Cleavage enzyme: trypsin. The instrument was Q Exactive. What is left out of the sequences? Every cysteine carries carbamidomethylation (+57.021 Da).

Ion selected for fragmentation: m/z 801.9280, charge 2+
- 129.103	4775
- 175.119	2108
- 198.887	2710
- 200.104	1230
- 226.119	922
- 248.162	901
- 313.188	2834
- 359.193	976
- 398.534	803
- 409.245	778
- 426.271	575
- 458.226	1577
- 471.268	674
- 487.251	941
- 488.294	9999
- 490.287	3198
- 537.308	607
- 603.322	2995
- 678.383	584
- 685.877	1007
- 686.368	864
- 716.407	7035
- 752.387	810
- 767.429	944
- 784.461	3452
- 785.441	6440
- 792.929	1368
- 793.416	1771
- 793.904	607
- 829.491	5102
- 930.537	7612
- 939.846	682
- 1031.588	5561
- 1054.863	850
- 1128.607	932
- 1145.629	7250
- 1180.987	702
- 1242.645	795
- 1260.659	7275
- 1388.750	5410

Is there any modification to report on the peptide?
No, none.

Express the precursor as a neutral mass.
First m/z − 1.00728, then × 2: 1601.841 Da.

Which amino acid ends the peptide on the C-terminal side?
R, arginine.

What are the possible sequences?
#1 VDKDNTTIIDGAGKR [99%]

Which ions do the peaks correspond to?
ion	m/z
y5	488.294
y9	930.537
y12	1260.659
y11	1145.629
y7	716.407
y10	1031.588
y13	1388.750
y8	829.491
y6	603.322
y1	175.119
p-17^2	793.416
b4	458.226
p-18^2	792.929
y13-18^2	685.877
y11-17	1128.607
y13-17^2	686.368
y14^2	752.387
y12-18	1242.645
y5-17	471.268